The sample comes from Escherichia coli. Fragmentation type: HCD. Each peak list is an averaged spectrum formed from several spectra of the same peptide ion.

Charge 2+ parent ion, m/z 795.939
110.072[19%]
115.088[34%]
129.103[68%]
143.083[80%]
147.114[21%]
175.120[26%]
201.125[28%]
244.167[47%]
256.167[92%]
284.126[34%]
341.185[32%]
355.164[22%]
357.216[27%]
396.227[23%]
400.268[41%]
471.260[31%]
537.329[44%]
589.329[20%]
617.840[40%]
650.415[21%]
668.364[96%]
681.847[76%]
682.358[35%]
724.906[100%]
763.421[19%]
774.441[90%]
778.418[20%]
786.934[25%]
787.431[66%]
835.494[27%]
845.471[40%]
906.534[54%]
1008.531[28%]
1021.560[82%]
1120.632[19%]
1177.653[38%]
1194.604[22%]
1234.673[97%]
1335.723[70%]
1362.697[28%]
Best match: [Carbamyl]-VLTGGVDANALHRPK (prob. 99%)
Elemental formula: C68H115N23O21
Calculated mass: 1589.8638 Da
Intensity explained: 72%
Source protein: Transcription termination factor Rho (rho, P0AG30)
Species: Escherichia coli
Order taken from the database: N9-A10
Interpreted peaks: H immonium at 110.072 | a1 at 115.088 | y1-H2O at 129.103 | b1 at 143.083 | y1 at 147.114 | y2 at 244.167 | b2 at 256.167 | b3 at 357.216 | b4-H2O at 396.227 | y3 at 400.268 | b5 at 471.260 | y4 at 537.329 | y11^2 at 589.329 | y12^2 at 617.840 | y5 at 650.415 | y13^2 at 668.364 | y14^2 at 724.906 | parent-H2O^2 at 786.934 | parent-NH3^2 at 787.431 | y7 at 835.494 | y8 at 906.534 | y9 at 1021.560 | y10 at 1120.632 | y11 at 1177.653 | y12 at 1234.673 | y13 at 1335.723